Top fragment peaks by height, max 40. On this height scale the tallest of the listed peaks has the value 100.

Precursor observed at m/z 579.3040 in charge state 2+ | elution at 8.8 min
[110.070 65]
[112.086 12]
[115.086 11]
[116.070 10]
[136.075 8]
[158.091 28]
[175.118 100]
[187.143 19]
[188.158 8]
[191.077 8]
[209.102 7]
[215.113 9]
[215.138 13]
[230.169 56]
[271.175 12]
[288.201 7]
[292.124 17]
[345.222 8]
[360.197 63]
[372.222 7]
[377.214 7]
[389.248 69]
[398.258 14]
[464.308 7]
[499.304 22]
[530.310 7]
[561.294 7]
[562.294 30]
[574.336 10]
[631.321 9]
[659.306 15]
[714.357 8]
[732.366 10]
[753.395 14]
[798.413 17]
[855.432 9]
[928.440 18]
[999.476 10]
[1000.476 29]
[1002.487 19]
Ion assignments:
| m/z | ion |
|---|---|
| 175.118 | y1 |
| 360.197 | y4 |
| 659.306 | y7 |
| 398.258 | b2 |
| 499.304 | b3 |
| 798.413 | b6 |
| 855.432 | b7 |
| 158.091 | y1-NH3 |
| 215.113 | y2-NH3 |
| 112.086 | R-NH3 immonium |
| 230.169 | intact tag |
Putative peptide: (+229.16)-PATPSDGAGR
Est. probability: 0.99
Other contenders: none found
Chemical formula: C45[13C]4H81N14[15N]O17
Theoretical neutral mass: 1156.6039 Da
Precursor mass error: -9.1 ppm
Bond coverage: 5 of 9
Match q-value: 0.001
Neutral mass: 1156.593 Da
Order taken from the database: P1-A2, P4-D6, A8-G9

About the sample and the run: They suggest casein labelled with tandem mass tags (TMT) and measured in four runs, possibly as a method or standard test. Digest: trypsin. Note that fragmentation was by HCD.